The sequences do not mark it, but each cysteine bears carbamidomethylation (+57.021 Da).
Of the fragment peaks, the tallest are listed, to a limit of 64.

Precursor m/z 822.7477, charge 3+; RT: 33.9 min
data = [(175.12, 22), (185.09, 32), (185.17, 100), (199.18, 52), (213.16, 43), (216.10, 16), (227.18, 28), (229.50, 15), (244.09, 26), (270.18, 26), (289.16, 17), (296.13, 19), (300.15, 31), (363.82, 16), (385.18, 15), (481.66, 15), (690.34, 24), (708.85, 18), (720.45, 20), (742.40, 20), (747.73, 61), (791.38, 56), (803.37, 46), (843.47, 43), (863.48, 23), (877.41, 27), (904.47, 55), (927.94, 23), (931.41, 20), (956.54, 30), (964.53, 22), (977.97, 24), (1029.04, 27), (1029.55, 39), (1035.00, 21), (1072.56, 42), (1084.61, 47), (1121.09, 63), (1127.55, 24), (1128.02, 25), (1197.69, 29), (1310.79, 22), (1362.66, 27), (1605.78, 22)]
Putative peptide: VLGELTTFNEDETIITHQYSR - good
Modified residues: none; Calculated monoisotopic mass: 2465.2074 Da; Share of listed intensity explained: 40%; Bond coverage: 9 of 20; Observed mass: 2465.221 Da; Peptide ends: one end was not made by the enzyme
Peak labels:
a2: 185.17
y6: 791.38
y7: 904.47
y13++: 803.37
b8-H2O: 843.47
b2: 213.16
internal LGE: 300.15
y11: 1362.66
b3: 270.18
y16++: 977.97
y19++: 1127.55
y5: 690.34
y13: 1605.78
y1: 175.12

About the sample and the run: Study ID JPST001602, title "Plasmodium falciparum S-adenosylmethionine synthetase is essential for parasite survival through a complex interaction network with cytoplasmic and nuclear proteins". Sample details: organism: Plasmodium falciparum; strain: NF54; extract: streptavidin pull-down of biotinylated proteins; method: nanoLC-MS/MS Orbitrap Exploris 480 DDA positive mode. The peptides result from digestion with trypsin. These are HCD spectra.